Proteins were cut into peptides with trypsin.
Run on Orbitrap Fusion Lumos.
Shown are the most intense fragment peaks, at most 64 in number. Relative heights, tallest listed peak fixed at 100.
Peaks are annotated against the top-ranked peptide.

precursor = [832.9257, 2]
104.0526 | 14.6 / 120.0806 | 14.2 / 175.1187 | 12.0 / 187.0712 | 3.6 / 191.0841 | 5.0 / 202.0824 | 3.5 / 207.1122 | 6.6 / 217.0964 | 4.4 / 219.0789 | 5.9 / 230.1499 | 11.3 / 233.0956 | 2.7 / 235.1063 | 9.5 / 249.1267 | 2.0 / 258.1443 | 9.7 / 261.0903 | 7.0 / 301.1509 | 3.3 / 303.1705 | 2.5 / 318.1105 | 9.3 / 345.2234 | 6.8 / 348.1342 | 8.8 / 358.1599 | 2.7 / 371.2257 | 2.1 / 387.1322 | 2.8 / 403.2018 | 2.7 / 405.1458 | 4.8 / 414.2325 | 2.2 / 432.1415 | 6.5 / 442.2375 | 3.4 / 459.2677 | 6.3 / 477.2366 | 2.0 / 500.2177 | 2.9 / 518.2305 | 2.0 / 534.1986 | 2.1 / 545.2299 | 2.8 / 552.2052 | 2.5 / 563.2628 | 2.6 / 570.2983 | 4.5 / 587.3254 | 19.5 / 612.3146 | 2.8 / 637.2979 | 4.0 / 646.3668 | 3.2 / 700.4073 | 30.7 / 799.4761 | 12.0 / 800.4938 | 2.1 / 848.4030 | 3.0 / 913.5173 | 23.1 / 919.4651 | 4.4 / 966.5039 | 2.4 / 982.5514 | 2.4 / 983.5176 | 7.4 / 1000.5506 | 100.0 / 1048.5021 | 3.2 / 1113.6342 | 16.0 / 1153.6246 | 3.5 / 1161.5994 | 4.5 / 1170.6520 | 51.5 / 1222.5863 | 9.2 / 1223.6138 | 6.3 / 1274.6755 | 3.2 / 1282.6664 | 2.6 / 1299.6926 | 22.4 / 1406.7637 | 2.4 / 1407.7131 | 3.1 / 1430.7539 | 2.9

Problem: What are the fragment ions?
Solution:
1000.5506 → y9
1170.6520 → y11
700.4073 → y6
913.5173 → y8
1299.6926 → y12
587.3254 → y5
1113.6342 → y10
104.0526 → immonium M
120.0806 → immonium F
799.4761 → y7
175.1187 → y1
258.1443 → internal-GIS
235.1063 → b2
318.1105 → internal-MEG
348.1342 → b3-18
983.5176 → y9-17
261.0903 → internal-ME
345.2234 → y3
207.1122 → a2
459.2677 → y4
219.0789 → internal-SM
191.0841 → internal-SM-28
405.1458 → internal-SMEG
570.2983 → y5-17
217.0964 → b2-18
187.0712 → internal-EG
202.0824 → internal-SN
1153.6246 → y11-17
442.2375 → y4-17
301.1509 → internal-SNV
1430.7539 → y13
233.0956 → internal-ME-28
1282.6664 → y12-17
552.2052 → b5
982.5514 → y9-18
414.2325 → internal-ISNV
534.1986 → b5-18

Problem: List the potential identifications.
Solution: FSMEGISNVIQNGLR - 0.99

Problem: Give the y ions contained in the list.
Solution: y1, y3, y4, y5, y6, y7, y8, y9, y10, y11, y12 and y13.

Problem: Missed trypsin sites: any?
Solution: It has none.

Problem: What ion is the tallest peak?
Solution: The peak at m/z 1000.5506 is assigned to y9, which represents the last 9 residues (SNVIQNGLR), charge 1+.

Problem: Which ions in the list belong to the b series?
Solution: b2 and b5.